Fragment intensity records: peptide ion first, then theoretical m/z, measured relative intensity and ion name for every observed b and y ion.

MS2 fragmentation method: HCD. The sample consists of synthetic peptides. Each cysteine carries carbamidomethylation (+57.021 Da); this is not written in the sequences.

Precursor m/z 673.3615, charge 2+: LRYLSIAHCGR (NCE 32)
> 175.119 67 <y1>
> 270.192 33 <b2>
> 600.267 33 <y5>
> 800.383 67 <y7>
> 817.493 33 <b7>
> 1076.531 100 <y9>

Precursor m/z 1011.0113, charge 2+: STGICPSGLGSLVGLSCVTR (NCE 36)
> 175.119 23 <y1>
> 246.108 21 <b3>
> 359.193 7 <b4>
> 622.298 16 <y5>
> 735.382 14 <y6>
> 792.403 47 <y7>
> 891.472 30 <y8>
> 1004.556 16 <y9>
> 1091.588 12 <y10>
> 1148.609 71 <y11>
> 1261.693 7 <y12>
> 1318.715 23 <y13>
> 1405.747 19 <y14>
> 1502.800 100 <y15>
> 1662.830 18 <y16>

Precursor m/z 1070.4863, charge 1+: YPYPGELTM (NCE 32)
> 150.058 1 <y1>
> 251.106 9 <y2>
> 261.123 39 <b2>
> 364.190 2 <y3>
> 424.187 14 <b3>
> 493.233 2 <y4>
> 521.239 6 <b4>
> 550.254 2 <y5>
> 578.261 3 <b5>
> 647.307 100 <y6>
> 707.304 11 <b6>
> 810.370 12 <y7>
> 820.388 6 <b7>
> 907.423 6 <y8>
> 921.435 2 <b8>

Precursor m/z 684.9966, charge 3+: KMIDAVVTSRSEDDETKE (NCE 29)
> 148.060 19 <y1>
> 260.143 19 <b2>
> 276.155 44 <y2>
> 373.227 17 <b3>
> 377.203 33 <y3>
> 488.254 19 <b4>
> 506.246 11 <y4>
> 559.291 8 <b5>
> 621.273 17 <y5>
> 648.781 6 <y11 2+>
> 658.359 14 <b6>
> 659.345 6 <b12 2+>
> 698.315 14 <y12 2+>
> 716.859 11 <b13 2+>
> 736.300 3 <y6>
> 747.850 17 <y13 2+>
> 757.428 6 <b7>
> 774.372 44 <b14 2+>
> 783.368 31 <y14 2+>
> 838.893 42 <b15 2+>
> 840.882 50 <y15 2+>
> 889.417 53 <b16 2+>
> 897.424 100 <y16 2+>
> 953.465 6 <b17 2+>
> 962.944 64 <y17 2+>
> 1296.555 3 <y11>

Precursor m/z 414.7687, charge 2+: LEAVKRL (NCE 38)
> 243.134 30 <b2>
> 258.187 4 <y4 2+>
> 288.203 8 <y2>
> 293.705 15 <y5 2+>
> 314.171 7 <b3>
> 349.221 29 <b6 2+>
> 358.227 14 <y6 2+>
> 416.298 26 <y3>
> 515.366 23 <y4>
> 586.404 100 <y5>
> 697.436 6 <b6>
> 715.446 50 <y6>

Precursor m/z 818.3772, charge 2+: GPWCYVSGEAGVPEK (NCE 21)
> 147.113 4 <y1>
> 155.081 3 <b2>
> 341.161 11 <b3>
> 373.208 100 <y3>
> 472.277 4 <y4>
> 501.191 11 <b4>
> 529.298 6 <y5>
> 600.335 8 <y6>
> 664.255 12 <b5>
> 729.378 3 <y7>
> 741.340 12 <y13 2+>
> 763.323 19 <b6>
> 786.399 17 <y8>
> 789.867 3 <y14 2+>
> 850.355 8 <b7>
> 873.431 28 <y9>
> 907.377 2 <b8>
> 972.500 20 <y10>
> 1036.419 6 <b9>
> 1107.456 5 <b10>
> 1135.563 21 <y11>
> 1164.478 4 <b11>
> 1263.546 61 <b12>
> 1295.594 17 <y12>
> 1481.673 5 <y13>
> 1489.642 3 <b14>

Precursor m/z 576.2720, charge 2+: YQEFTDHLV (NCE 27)
> 118.086 2 <y1>
> 231.170 3 <y2>
> 292.129 58 <b2>
> 366.190 2 <y6 2+>
> 368.229 9 <y3>
> 421.172 15 <b3>
> 461.190 8 <b7 2+>
> 483.256 9 <y4>
> 494.740 6 <y8 2+>
> 584.304 13 <y5>
> 731.372 31 <y6>
> 860.415 100 <y7>
> 921.374 6 <b7>
> 988.473 8 <y8>

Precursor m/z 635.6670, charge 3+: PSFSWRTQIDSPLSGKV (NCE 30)
> 118.086 14 <y1>
> 185.092 59 <b2>
> 246.181 15 <y2>
> 300.689 13 <y6 2+>
> 303.203 14 <y3>
> 332.160 21 <b3>
> 344.205 4 <y7 2+>
> 381.190 4 <b6 2+>
> 390.235 19 <y4>
> 419.193 8 <b4>
> 495.743 12 <b8 2+>
> 503.319 6 <y5>
> 552.285 3 <b9 2+>
> 600.372 23 <y6>
> 609.799 15 <b10 2+>
> 650.865 9 <y12 2+>
> 653.315 7 <b11 2+>
> 687.404 24 <y7>
> 701.841 3 <b12 2+>
> 743.904 36 <y13 2+>
> 758.383 3 <b13 2+>
> 787.420 98 <y14 2+>
> 802.430 24 <y8>
> 860.954 100 <y15 2+>
> 915.515 8 <y9>
> 990.479 8 <b8>
> 1218.590 7 <b10>
> 1305.622 5 <b11>

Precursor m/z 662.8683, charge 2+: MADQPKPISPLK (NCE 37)
> 147.113 62 <y1>
> 203.085 54 <b2>
> 260.197 19 <y2>
> 318.112 49 <b3>
> 357.250 58 <y3>
> 440.287 7 <y8 2+>
> 444.282 39 <y4>
> 446.170 16 <b4>
> 533.273 7 <b10 2+>
> 543.223 6 <b5>
> 561.830 7 <y10 2+>
> 597.348 9 <y11 2+>
> 654.419 100 <y6>
> 782.513 15 <y7>
> 879.566 93 <y8>
> 881.455 7 <b8>
> 968.487 31 <b9>
> 1122.652 12 <y10>

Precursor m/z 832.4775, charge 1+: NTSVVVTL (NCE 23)
> 216.098 10 <b2>
> 233.150 8 <y2>
> 303.130 4 <b3>
> 402.198 46 <b4>
> 431.286 13 <y4>
> 501.267 100 <b5>
> 530.355 5 <y5>
> 600.335 76 <b6>
> 617.387 3 <y6>
> 701.383 34 <b7>

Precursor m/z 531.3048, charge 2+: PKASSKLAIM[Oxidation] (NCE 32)
> 166.053 100 <y1>
> 226.155 64 <b2>
> 279.137 27 <y2>
> 297.192 23 <b3>
> 350.174 7 <y3>
> 356.721 3 <b7 2+>
> 384.224 2 <b4>
> 392.240 12 <b8 2+>
> 448.782 11 <b9 2+>
> 463.258 10 <y4>
> 471.256 3 <b5>
> 482.778 50 <y9 2+>
> 591.353 5 <y5>
> 599.351 6 <b6>
> 678.385 14 <y6>
> 712.435 10 <b7>
> 765.417 31 <y7>
> 783.472 21 <b8>
> 836.455 95 <y8>
> 896.556 18 <b9>
> 964.550 15 <y9>